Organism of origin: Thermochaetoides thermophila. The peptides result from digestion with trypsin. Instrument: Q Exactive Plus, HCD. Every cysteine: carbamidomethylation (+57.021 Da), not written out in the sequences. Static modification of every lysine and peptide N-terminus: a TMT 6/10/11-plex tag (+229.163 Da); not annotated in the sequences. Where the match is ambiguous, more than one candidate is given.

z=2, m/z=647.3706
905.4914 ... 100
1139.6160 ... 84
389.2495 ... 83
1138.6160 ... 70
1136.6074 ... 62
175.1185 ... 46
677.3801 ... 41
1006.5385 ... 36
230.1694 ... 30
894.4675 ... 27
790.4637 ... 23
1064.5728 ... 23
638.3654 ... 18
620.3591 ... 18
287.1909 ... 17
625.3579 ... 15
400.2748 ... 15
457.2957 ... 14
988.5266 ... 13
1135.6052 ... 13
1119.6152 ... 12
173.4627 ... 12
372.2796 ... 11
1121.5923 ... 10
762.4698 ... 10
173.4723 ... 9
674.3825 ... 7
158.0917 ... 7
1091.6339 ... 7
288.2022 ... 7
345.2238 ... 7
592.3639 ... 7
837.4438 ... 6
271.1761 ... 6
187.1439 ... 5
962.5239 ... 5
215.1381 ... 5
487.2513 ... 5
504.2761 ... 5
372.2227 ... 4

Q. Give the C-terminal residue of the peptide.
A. Arginine, i.e. R.

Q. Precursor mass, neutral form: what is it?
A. 1292.727 Da. Working: subtract the proton mass 1.00728 from the m/z, then multiply by 2.

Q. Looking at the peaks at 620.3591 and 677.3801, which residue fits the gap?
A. Difference 57.0210, in line with glycine (G) (residue mass 57.0215).

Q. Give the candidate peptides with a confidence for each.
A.
#1 GLGYGIDTIR - 0.99

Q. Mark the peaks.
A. [(175.1185, "y1"), (288.2022, "y2"), (389.2495, "y3"), (504.2761, "y4"), (674.3825, "y6"), (837.4438, "y7"), (894.4675, "y8"), (287.1909, "b1"), (400.2748, "b2"), (457.2957, "b3"), (620.3591, "b4"), (677.3801, "b5"), (790.4637, "b6"), (905.4914, "b7"), (1006.5385, "b8"), (1119.6152, "b9"), (158.0917, "y1-17"), (271.1761, "y2-17"), (372.2227, "y3-17"), (487.2513, "y4-17"), (988.5266, "b8-18"), (372.2796, "a2"), (592.3639, "a4"), (762.4698, "a6"), (1091.6339, "a9"), (638.3654, "precursor-18^2+"), (187.1439, "int. TI-28"), (215.1381, "int. TI"), (230.1694, "cleaved tag")]

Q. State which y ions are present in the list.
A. y1, y2, y3, y4, y6, y7 and y8.

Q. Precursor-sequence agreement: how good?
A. Calculated m/z 647.3718 implies an error of -1.9 ppm.

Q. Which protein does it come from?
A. 2-oxoisovalerate dehydrogenase subunit alpha (CTHT_0043530, G0S8V2, Chaetomium thermophilum), residues 299 to 308.

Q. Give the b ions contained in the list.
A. b1, b2, b3, b4, b5, b6, b7, b8 and b9.